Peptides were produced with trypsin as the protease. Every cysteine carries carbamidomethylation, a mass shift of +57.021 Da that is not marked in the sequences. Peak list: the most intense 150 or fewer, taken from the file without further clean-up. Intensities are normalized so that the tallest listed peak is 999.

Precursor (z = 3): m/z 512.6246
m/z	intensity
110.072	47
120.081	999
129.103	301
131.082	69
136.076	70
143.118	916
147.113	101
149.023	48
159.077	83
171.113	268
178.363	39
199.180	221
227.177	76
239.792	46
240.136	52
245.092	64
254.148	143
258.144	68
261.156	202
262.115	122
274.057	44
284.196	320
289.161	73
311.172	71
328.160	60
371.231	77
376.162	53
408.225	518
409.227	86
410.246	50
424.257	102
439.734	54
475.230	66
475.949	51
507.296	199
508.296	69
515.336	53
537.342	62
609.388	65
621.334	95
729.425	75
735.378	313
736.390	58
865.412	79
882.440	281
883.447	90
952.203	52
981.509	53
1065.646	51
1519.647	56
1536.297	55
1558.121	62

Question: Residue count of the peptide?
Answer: 14 residues.

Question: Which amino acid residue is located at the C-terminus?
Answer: Lysine (K).

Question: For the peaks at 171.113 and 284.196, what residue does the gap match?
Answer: For a gap of 113.083, the match is leucine or isoleucine (L/I), with residue mass 113.084.

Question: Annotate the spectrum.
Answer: 120.081 [imm(F)] | 129.103 [y1-H2O] | 131.082 [y2++] | 143.118 [a2] | 147.113 [y1] | 159.077 [internal SA] | 171.113 [b2] | 199.180 [internal LL-CO] | 227.177 [internal LL] | 240.136 [internal SAV-H2O] | 254.148 [y4++] | 258.144 [internal SAV] | 261.156 [y2] | 284.196 [b3] | 311.172 [y5++] | 328.160 [internal NNV] | 371.231 [internal LSAV] | 376.162 [internal FNN] | 408.225 [y3] | 409.227 [y3 isotope] | 475.230 [internal VFNN] | 507.296 [y4] | 508.296 [y4 isotope] | 537.342 [b6-H2O] | 621.334 [y5] | 735.378 [y6] | 865.412 [y7-NH3] | 882.440 [y7] | 883.447 [y7 isotope] | 981.509 [y8]

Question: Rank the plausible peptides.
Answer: GLLLSAVFNNVFNK (0.99)